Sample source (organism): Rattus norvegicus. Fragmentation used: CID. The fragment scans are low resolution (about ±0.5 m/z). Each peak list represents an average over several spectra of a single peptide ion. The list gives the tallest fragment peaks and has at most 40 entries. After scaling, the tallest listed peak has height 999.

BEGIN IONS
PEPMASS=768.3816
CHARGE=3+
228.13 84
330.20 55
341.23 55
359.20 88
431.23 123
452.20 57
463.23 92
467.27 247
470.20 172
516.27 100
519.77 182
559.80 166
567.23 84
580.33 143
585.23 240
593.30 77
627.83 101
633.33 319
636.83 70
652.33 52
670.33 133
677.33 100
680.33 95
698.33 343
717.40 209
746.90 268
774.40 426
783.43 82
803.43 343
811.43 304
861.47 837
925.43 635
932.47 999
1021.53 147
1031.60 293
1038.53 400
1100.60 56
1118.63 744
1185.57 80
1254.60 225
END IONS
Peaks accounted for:
359.20 y5 2+
431.23 y7 2+
452.20 b4-H2O
463.23 b8 2+
467.27 y3
470.20 b4
516.27 y9 2+
519.77 b9 2+
559.80 y10 2+
567.23 b5-H2O
580.33 y4
585.23 b5
593.30 b10 2+
627.83 b11-H2O 2+
633.33 y11 2+
636.83 b11 2+
670.33 a6
677.33 b12-H2O 2+
680.33 b6-H2O
698.33 b6
717.40 y5
746.90 y13 2+
774.40 y6
783.43 a7
803.43 y14 2+
811.43 b7
861.47 y7
925.43 b8
932.47 y8
1021.53 b9-NH3
1031.60 y9
1038.53 b9
1100.60 y10-H2O
1118.63 y10
1185.57 b10
1254.60 b11-H2O
Best hit: Q(pyro)DKDDIINIFSVASGHLYER, 99%
Elemental formula: C102H155N27O34 | Share of listed intensity explained: 97%